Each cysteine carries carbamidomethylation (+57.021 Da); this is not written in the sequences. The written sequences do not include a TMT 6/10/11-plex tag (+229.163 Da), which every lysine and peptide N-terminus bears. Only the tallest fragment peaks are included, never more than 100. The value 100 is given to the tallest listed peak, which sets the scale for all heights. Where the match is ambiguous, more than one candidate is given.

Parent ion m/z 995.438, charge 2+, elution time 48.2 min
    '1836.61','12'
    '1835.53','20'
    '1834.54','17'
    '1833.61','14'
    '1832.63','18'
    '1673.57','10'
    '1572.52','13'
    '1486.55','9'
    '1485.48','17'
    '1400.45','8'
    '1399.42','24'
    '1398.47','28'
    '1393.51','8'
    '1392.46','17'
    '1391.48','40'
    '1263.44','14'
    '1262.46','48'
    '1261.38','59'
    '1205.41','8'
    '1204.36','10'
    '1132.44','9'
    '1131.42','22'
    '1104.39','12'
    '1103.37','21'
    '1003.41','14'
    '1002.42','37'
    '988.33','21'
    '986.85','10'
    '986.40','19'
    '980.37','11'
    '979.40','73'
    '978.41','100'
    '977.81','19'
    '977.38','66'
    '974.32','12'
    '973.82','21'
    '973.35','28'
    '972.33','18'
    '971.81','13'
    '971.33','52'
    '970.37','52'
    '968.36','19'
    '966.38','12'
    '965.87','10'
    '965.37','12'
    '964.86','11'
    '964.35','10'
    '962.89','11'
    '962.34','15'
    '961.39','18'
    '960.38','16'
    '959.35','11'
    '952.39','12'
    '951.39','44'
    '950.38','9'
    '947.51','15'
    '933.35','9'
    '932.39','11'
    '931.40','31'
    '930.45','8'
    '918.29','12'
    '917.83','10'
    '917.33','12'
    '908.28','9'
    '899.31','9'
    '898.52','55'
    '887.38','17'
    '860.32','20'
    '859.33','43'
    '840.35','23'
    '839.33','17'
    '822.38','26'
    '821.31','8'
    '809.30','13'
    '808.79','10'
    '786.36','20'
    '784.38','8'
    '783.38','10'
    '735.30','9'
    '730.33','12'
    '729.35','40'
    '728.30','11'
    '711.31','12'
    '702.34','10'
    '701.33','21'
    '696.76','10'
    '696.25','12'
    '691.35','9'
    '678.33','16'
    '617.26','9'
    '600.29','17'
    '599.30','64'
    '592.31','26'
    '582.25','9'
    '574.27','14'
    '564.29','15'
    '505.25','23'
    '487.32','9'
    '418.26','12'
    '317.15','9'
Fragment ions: {"y5+": 599.30, "y6+": 728.30, "y7+": 859.33, "y8+": 988.33, "y9+": 1103.37, "y10+": 1204.36, "y11+": 1261.38, "y12+": 1398.47, "y13+": 1485.48, "y14+": 1572.52, "y15+": 1673.57, "b1+": 317.15, "b2+": 418.26, "b3+": 505.25, "b4+": 592.31, "b5+": 729.35, "b6+": 786.36, "b7+": 887.38, "b8+": 1002.42, "b9+": 1131.42, "b11+": 1391.48, "y5-NH3+": 582.25, "b3-H2O+": 487.32, "b4-H2O+": 574.27, "b5-H2O+": 711.31, "a4+": 564.29, "a5+": 701.33, "precursor-H2O++": 986.40, "y5+ iso1": 600.29, "b5+ iso1": 730.33, "y7+ iso1": 860.32, "b8+ iso1": 1003.41, "y9+ iso1": 1104.39, "b9+ iso1": 1132.44, "y10+ iso1": 1205.41, "b11+ iso1": 1392.46, "y12+ iso1": 1399.42, "y13+ iso1": 1486.55}
Top hit: STSSHGTDEMESSSYR [0.99]
Mods: only the fixed ones
Chemical formula: C76[13C]4H125N22[15N]O34S
Theoretical neutral mass: 1988.8585 Da
Matched intensity: 39%
Cleavages seen: 11 of 15
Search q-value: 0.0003
Observed mass: 1988.861 Da

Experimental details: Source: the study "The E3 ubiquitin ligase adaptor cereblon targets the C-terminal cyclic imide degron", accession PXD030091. The study's record names Homo sapiens and Bos taurus. Sample details: strain: HEK293T; material: cells. Peptides were generated by digestion with trypsin. Measured on Orbitrap Fusion Lumos (CID). The fragment scans are low resolution (about ±0.5 m/z).